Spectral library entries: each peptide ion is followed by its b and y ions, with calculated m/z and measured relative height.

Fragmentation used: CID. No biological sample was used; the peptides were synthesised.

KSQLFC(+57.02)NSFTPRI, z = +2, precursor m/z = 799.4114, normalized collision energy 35
288.203	2	y2
344.193	4	b3
385.256	50	y3
439.713	5	b7(2+)
457.277	11	b4
483.229	2	b8(2+)
486.303	34	y4
497.742	3	y8(2+)
556.763	1	b9(2+)
571.277	7	y9(2+)
604.345	15	b5
607.287	5	b10(2+)
627.819	6	y10(2+)
633.372	23	y5
655.814	7	b11(2+)
691.848	9	y11(2+)
720.404	34	y6
733.864	95	b12(2+)
735.364	21	y12(2+)
764.376	18	b6
834.447	36	y7
878.419	7	b7
965.451	7	b8
994.477	89	y8
1112.519	19	b9
1141.546	100	y9
1213.567	31	b10
1254.630	38	y10
1382.688	16	y11
1469.721	43	y12

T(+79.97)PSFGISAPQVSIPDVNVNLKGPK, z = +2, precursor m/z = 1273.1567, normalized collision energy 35
542.366	1	y5
647.380	1	y12(2+)
656.409	4	y6
683.280	1	b6
755.477	2	y7
852.986	11	y16(2+)
869.520	9	y8
888.504	4	y17(2+)
932.020	4	y18(2+)
938.402	2	b9
968.589	20	y9
988.562	3	y19(2+)
1017.073	5	y20(2+)
1066.460	2	b10
1083.616	3	y10
1090.607	11	y21(2+)
1123.067	4	b21(2+)
1134.123	100	y22(2+)
1151.578	3	b22(2+)
1165.529	6	b11
1180.668	67	y11
1182.650	96	y23(2+)
1200.104	3	b23(2+)
1293.753	7	y12
1365.645	3	b13
1380.785	21	y13
1479.853	6	y14
1577.725	2	b15
1704.964	33	y16
1776.001	5	y17
1863.033	6	y18

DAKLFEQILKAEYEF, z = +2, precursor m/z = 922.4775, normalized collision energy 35
295.129	2	y2
315.166	3	b3
428.250	18	b4
450.229	1	y7(2+)
458.192	13	y3
473.256	2	b8(2+)
529.798	1	b9(2+)
570.800	1	y9(2+)
575.319	24	b5
587.235	5	y4
593.845	3	b10(2+)
629.364	8	b11(2+)
658.272	11	y5
693.885	17	b12(2+)
704.361	28	b6
708.856	2	y11(2+)
765.398	2	y12(2+)
775.417	29	b13(2+)
786.367	81	y6
829.445	28	y13(2+)
832.420	20	b7
839.938	59	b14(2+)
864.964	60	y14(2+)
899.451	42	y7
945.504	48	b8
1012.535	22	y8
1058.588	100	b9
1140.594	20	y9
1186.683	55	b10
1257.720	28	b11
1269.636	24	y10
1386.763	65	b12
1416.705	32	y11
1529.789	17	y12
1549.826	16	b13

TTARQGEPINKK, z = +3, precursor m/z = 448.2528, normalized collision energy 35
147.113	2	y1
251.671	6	y4(2+)
275.208	2	y2
308.164	21	b6(2+)
364.719	28	y6(2+)
372.685	4	b7(2+)
389.251	3	y3
393.229	2	y7(2+)
421.212	100	b8(2+)
430.241	17	b4
477.754	1	b9(2+)
502.335	71	y4
535.309	2	y9(2+)
558.299	76	b5
570.828	3	y10(2+)
598.823	4	b11(2+)
599.388	5	y5
615.321	40	b6
728.430	18	y6
841.416	4	b8

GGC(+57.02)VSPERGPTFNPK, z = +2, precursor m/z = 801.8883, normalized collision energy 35
244.166	19	y2
275.081	9	b3
358.208	15	y3
374.149	3	b4
380.703	1	y7(2+)
461.181	8	b5
499.230	3	b10(2+)
505.277	10	y4
523.275	1	y9(2+)
549.753	2	b11(2+)
558.234	3	b6
571.801	17	y10(2+)
606.325	4	y5
615.317	17	y11(2+)
623.288	3	b12(2+)
664.852	9	y12(2+)
680.309	3	b13(2+)
687.277	12	b7
703.377	7	y6
728.836	8	b14(2+)
744.867	7	y13(2+)
760.399	16	y7
773.378	4	y14(2+)
843.378	15	b8
900.399	13	b9
916.500	22	y8
997.452	3	b10
1045.542	3	y9
1098.500	16	b11
1142.595	34	y10
1229.627	18	y11
1245.568	30	b12
1328.696	3	y12
1359.611	100	b13

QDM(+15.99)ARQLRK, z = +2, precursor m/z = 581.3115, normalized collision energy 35
244.093	27	b2
272.682	1	y4(2+)
303.214	4	y2
309.637	3	b5(2+)
350.732	9	y5(2+)
373.666	26	b6(2+)
386.251	5	y6(2+)
391.128	16	b3
416.298	6	y3
430.208	6	b7(2+)
459.769	2	y7(2+)
462.165	2	b4
508.259	9	b8(2+)
517.282	54	y8(2+)
544.357	100	y4
618.266	4	b5
700.458	7	y5
746.325	3	b6
771.495	36	y6
859.409	4	b7
918.530	22	y7
1015.510	100	b8
1033.557	26	y8

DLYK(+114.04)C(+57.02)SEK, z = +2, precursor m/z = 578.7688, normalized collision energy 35
229.118	9	b2
262.113	1	y4(2+)
276.155	2	y2
363.187	7	y3
392.182	8	b3
464.713	100	y6(2+)
505.716	7	b7(2+)
521.255	85	y7(2+)
523.218	40	y4
634.320	11	b4
765.356	45	y5
794.350	2	b5
881.382	4	b6
928.419	37	y6
1010.425	12	b7